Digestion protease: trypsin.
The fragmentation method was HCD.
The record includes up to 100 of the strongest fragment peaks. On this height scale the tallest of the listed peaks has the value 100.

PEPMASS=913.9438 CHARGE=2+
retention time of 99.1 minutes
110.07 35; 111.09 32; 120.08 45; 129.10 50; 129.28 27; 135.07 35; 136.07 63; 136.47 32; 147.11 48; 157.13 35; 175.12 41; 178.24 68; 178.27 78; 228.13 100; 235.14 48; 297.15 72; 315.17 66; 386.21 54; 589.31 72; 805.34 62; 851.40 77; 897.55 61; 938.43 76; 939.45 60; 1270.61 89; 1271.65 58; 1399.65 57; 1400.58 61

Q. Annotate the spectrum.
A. 147.11 = y1, 589.31 = y5, 851.40 = y7, 938.43 = y8, 1270.61 = y11, 1399.65 = y12, 228.13 = b2, 315.17 = b3, 129.10 = y1-H2O, 297.15 = b3-H2O, 120.08 = immonium F

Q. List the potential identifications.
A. LNSIEANFSFDELAEK - 0.99

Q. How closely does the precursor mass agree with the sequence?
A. The calculated m/z equals 913.9440; accordingly, the error equals -0.2 ppm.

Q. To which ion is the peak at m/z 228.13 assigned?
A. The ion at m/z 228.13 is b2, corresponding to the first 2 residues (LN), charge 1+.

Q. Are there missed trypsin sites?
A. None.